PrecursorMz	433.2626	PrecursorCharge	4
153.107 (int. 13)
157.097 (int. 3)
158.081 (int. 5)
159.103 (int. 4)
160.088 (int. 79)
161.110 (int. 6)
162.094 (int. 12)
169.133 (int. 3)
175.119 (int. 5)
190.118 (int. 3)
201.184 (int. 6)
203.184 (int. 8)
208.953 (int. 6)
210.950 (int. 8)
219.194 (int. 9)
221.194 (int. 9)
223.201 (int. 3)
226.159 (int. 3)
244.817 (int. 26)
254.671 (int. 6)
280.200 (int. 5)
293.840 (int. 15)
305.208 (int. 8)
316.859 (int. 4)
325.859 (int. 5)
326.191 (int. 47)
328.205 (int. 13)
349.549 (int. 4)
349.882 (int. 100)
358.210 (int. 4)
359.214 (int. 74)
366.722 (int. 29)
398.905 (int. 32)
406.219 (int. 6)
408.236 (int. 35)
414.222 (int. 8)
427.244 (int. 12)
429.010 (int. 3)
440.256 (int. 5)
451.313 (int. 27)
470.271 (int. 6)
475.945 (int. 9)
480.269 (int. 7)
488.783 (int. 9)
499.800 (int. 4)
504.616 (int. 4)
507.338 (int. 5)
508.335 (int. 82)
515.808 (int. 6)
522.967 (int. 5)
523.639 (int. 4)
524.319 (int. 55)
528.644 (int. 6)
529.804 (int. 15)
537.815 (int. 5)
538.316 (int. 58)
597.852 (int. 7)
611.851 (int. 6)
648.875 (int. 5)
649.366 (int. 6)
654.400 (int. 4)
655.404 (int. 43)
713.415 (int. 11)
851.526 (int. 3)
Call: (+304.21)-RRDFPVFGK(+304.21)
Assignment confidence: 98%
Mods: an iTRAQ 8-plex tag on the N-terminus and an iTRAQ 8-plex tag on K9 | Calculated mass: 1729.0249 Da | Bonds covered: 6 of 8 | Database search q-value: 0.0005 | Protein's organism: Phaeodactylum tricornutum
Annotated peaks:
226.159,y1²⁺
244.817,b3³⁺
254.671,y2²⁺
293.840,b4³⁺
305.208,intact tag
326.191,b5³⁺
328.205,y3²⁺
358.210,b3-NH3²⁺
359.214,b6³⁺
366.722,b3²⁺
408.236,b7³⁺
427.244,b8³⁺
429.010,parent-NH3⁴⁺
440.256,b4²⁺
451.313,y1
480.269,b5-NH3²⁺
488.783,b5²⁺
499.800,y6²⁺
508.335,y2
529.804,b6-NH3²⁺
538.316,b6²⁺
611.851,b7²⁺
655.404,y3
851.526,y5

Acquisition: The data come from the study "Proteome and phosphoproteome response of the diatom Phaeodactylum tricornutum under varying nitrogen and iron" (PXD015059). Sample: Phaeodactylum tricornutum. Sample details: material: cells. Peptides were produced with trypsin as the protease. Run on LTQ Orbitrap Velos.